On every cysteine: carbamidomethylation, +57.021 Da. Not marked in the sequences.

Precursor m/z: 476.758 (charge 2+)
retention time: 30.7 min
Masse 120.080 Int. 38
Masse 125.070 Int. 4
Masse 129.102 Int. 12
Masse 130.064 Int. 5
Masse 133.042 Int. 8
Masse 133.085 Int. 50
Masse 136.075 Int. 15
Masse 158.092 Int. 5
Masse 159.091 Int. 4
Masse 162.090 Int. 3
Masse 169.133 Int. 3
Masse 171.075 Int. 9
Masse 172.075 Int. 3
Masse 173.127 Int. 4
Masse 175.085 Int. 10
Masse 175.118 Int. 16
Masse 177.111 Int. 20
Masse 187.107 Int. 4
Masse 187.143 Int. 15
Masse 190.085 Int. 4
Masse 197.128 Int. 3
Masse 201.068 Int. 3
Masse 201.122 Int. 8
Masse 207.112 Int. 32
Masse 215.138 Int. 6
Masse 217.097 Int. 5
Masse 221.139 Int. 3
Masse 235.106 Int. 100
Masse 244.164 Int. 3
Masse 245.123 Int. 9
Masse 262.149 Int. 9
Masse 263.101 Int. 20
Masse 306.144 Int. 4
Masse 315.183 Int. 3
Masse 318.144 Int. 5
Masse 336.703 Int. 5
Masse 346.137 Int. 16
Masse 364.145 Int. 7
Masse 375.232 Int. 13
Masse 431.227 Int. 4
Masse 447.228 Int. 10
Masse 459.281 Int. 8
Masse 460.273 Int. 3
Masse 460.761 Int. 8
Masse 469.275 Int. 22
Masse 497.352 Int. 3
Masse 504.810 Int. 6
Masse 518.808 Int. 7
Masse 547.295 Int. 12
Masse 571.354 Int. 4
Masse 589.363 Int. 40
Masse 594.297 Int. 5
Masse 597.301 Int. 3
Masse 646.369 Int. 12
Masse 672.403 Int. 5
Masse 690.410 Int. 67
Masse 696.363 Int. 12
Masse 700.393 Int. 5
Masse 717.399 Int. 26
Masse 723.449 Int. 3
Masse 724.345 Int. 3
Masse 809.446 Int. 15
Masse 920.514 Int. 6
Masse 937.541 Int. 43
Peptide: DFTLTISR - 99%
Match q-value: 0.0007
Measured neutral mass: 951.501 Da
Peaks accounted for:
Masse 120.080 Int. 38 = Imm-F
Masse 125.070 Int. 4 = unknown
Masse 129.102 Int. 12 = unknown
Masse 130.064 Int. 5 = unknown
Masse 133.042 Int. 8 = unknown
Masse 133.085 Int. 50 = unknown
Masse 136.075 Int. 15 = unknown
Masse 158.092 Int. 5 = y1-NH3
Masse 159.091 Int. 4 = unknown
Masse 162.090 Int. 3 = unknown
Masse 169.133 Int. 3 = unknown
Masse 171.075 Int. 9 = unknown
Masse 172.075 Int. 3 = unknown
Masse 173.127 Int. 4 = internal IS-CO
Masse 175.085 Int. 10 = unknown
Masse 175.118 Int. 16 = y1
Masse 177.111 Int. 20 = unknown
Masse 187.107 Int. 4 = unknown
Masse 187.143 Int. 15 = internal TL-CO
Masse 190.085 Int. 4 = unknown
Masse 197.128 Int. 3 = internal TL-H2O
Masse 201.068 Int. 3 = unknown
Masse 201.122 Int. 8 = internal IS
Masse 207.112 Int. 32 = unknown
Masse 215.138 Int. 6 = internal TL
Masse 217.097 Int. 5 = unknown
Masse 221.139 Int. 3 = unknown
Masse 235.106 Int. 100 = a2
Masse 244.164 Int. 3 = unknown
Masse 245.123 Int. 9 = y2-NH3
Masse 262.149 Int. 9 = y2
Masse 263.101 Int. 20 = b2
Masse 306.144 Int. 4 = unknown
Masse 315.183 Int. 3 = unknown
Masse 318.144 Int. 5 = unknown
Masse 336.703 Int. 5 = y6-H2O^2
Masse 346.137 Int. 16 = b3-H2O
Masse 364.145 Int. 7 = b3
Masse 375.232 Int. 13 = y3
Masse 431.227 Int. 4 = unknown
Masse 447.228 Int. 10 = unknown
Masse 459.281 Int. 8 = unknown
Masse 460.273 Int. 3 = unknown
Masse 460.761 Int. 8 = unknown
Masse 469.275 Int. 22 = unknown
Masse 497.352 Int. 3 = unknown
Masse 504.810 Int. 6 = unknown
Masse 518.808 Int. 7 = unknown
Masse 547.295 Int. 12 = unknown
Masse 571.354 Int. 4 = y5-H2O
Masse 589.363 Int. 40 = y5
Masse 594.297 Int. 5 = unknown
Masse 597.301 Int. 3 = unknown
Masse 646.369 Int. 12 = unknown
Masse 672.403 Int. 5 = y6-H2O
Masse 690.410 Int. 67 = y6
Masse 696.363 Int. 12 = unknown
Masse 700.393 Int. 5 = unknown
Masse 717.399 Int. 26 = unknown
Masse 723.449 Int. 3 = unknown
Masse 724.345 Int. 3 = unknown
Masse 809.446 Int. 15 = unknown
Masse 920.514 Int. 6 = unknown
Masse 937.541 Int. 43 = unknown

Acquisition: The specimen is from Homo sapiens. Recorded for this sample: material: cord blood serum; clinical group: HLA-conferred type 1 diabetes risk; time: birth. For digestion, trypsin was used. How were the spectra acquired? On Q Exactive HF, using HCD.